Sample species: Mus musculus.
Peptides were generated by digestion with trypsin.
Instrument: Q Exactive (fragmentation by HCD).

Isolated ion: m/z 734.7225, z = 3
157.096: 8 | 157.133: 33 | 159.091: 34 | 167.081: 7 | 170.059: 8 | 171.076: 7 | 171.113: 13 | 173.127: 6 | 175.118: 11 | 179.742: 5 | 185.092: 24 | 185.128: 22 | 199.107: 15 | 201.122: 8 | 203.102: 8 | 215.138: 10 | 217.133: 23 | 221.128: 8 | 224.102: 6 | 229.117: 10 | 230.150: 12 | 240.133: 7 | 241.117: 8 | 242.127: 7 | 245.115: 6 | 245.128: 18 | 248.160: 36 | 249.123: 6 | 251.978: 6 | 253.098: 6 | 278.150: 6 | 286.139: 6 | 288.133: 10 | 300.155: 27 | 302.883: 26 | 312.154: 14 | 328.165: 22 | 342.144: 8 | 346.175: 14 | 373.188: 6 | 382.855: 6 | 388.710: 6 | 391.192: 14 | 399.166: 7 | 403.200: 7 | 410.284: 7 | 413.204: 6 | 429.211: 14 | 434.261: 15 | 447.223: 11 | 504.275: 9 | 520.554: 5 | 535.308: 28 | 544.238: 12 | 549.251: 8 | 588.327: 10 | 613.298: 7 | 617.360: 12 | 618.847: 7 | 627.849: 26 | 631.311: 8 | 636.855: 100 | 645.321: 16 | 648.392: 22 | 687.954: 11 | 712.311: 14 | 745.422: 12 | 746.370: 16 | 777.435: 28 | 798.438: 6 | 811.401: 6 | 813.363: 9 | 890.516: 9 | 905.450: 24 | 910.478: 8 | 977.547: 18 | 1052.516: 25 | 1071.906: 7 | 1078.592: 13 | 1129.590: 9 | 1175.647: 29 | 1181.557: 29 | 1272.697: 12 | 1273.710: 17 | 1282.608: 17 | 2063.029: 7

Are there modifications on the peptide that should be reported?
No, nothing to report.

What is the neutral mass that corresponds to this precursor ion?
From (m/z − 1.00728) × 3 we get 2201.146 Da.

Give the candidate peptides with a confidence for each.
ALDPFTTPSPPTSLEITSVTK (almost certain, 98%)

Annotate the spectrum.
157.133  a2
185.128  b2
230.150  y2-18
248.160  y2
286.139  int TPS
300.155  b3
328.165  int PFT-18
346.175  int PFT
434.261  y4
447.223  int PFTT
535.308  y5
588.327  y11^2+
627.849  y12-18^2+
631.311  int PFTTPS
636.855  y12^2+
645.321  b6
648.392  y6
746.370  b7
777.435  y7
890.516  y8
977.547  y9
1078.592  y10
1175.647  y11
1272.697  y12
1273.710  y12 isotope

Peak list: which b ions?
b2, b3, b6 and b7.

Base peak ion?
m/z 636.855 is labelled y12^2+, which refers to the last 12 residues (PPTSLEITSVTK), charge 2+.